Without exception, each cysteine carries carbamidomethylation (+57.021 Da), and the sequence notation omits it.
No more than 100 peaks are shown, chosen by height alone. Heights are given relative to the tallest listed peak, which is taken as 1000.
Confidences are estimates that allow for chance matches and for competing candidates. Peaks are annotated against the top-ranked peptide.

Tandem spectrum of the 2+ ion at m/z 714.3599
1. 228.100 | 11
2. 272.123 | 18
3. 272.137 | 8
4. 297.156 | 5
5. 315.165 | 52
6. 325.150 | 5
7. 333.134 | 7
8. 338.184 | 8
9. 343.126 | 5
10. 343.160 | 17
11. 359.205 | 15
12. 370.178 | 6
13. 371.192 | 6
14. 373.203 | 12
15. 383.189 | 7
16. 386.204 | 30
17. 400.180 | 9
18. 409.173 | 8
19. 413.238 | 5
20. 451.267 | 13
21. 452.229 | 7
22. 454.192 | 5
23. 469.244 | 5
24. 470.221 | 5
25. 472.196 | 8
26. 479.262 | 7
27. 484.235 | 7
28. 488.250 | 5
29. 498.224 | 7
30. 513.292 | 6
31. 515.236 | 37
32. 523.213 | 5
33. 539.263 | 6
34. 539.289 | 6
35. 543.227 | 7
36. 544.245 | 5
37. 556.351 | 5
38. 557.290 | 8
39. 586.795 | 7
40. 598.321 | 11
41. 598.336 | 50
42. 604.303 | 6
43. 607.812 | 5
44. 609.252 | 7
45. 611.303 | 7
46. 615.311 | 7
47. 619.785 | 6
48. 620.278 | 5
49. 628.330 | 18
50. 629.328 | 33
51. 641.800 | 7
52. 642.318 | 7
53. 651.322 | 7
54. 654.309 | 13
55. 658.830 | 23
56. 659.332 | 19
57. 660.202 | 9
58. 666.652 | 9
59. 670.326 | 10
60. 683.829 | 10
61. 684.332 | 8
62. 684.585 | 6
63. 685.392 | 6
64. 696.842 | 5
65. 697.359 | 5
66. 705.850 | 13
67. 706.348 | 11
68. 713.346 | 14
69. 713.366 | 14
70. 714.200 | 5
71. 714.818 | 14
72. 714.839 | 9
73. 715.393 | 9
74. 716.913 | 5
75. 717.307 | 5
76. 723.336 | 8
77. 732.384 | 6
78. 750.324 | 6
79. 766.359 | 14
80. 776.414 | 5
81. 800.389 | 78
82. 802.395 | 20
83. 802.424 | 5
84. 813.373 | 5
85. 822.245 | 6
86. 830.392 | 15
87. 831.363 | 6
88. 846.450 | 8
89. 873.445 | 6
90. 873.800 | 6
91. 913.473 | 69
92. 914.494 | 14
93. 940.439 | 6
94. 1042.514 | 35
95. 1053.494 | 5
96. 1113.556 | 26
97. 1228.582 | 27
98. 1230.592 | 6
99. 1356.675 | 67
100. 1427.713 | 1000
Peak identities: 338.18 = y2, 451.27 = y3, 598.34 = y4, 800.39 = y6, 913.47 = y7, 1042.51 = y8, 1113.56 = y9, 557.29 = y9^2+, 1228.58 = y10, 1356.68 = y11, 315.17 = b3, 386.20 = b4, 515.24 = b5, 628.33 = b6, 830.39 = b8, 670.33 = y11-NH3^2+, 297.16 = b3-H2O, 498.22 = b5-NH3, 611.30 = b6-NH3, 697.36 = b7-H2O, 813.37 = b8-NH3, 802.40 = a8, 705.85 = precursor-NH3^2+, 1427.71 = precursor, 706.35 = precursor-NH3^2+ 13C
What it could be: {"AKDAELSDFIYR": 0.99}
Modified residues: none
Calculated monoisotopic mass: 1426.7092 Da
Error: -2.8 ppm
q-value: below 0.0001
Protein match: Transcription termination/antitermination protein NusG (nusG, B2UQY7)
Position in protein: 32-43
Organism: Akkermansia muciniphila
Precursor neutral mass: 1426.705 Da
Residues whose order the peaks leave open: S7-D8, Y11-R12

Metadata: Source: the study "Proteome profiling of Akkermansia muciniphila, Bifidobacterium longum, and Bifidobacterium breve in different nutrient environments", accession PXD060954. The sample derives from Akkermansia muciniphila ATCC BAA-835. Sample details: strain: ATCC BAA-835; treatment: monoculture; medium: BHI base medium; material: cell pellet; time: 24 h. The digesting enzyme was trypsin. Instrument | timsTOF Pro.